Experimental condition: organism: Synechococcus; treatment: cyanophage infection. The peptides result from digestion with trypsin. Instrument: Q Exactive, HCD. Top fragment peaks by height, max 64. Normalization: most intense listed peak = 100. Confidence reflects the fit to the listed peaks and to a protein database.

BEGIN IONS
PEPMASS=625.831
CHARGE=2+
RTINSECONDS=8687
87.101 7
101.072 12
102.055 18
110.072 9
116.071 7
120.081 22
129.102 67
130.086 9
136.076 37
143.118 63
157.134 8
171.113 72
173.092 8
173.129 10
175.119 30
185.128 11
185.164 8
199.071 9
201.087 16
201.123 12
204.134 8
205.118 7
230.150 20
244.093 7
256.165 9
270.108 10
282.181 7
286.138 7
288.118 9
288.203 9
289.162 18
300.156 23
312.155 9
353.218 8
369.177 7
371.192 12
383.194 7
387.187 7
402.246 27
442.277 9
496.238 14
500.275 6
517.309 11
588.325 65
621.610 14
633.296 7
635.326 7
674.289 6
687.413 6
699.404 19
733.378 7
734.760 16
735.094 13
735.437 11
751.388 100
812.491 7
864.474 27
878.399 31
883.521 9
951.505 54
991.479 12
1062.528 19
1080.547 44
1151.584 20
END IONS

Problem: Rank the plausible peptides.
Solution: VAESLYWINR
Est. probability: 99%

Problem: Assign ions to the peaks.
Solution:
ion	m/z
imm E	102.055
imm Y	136.076
a2	143.118
b2	171.113
int AE-CO	173.092
int SL-CO	173.129
y1	175.119
int AE	201.087
int SL	201.123
int AES-H2O	270.108
int AES	288.118
y2	289.162
b3	300.156
b4-H2O	369.177
b4	387.187
y3	402.246
b5	500.275
y4	588.325
y5	751.388
y6	864.474
y7	951.505
y8-H2O	1062.528
y8	1080.547
y9	1151.584

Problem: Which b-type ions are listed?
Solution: b2, b3, b4 and b5.

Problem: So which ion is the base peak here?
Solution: At m/z 751.388 the ion is y5, which denotes the last 5 residues (YWINR), charge 1+.

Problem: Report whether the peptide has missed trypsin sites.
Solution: None were missed.

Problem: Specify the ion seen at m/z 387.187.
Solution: m/z 387.187 is assigned as b4, that is, the first 4 residues (VAES), charge 1+.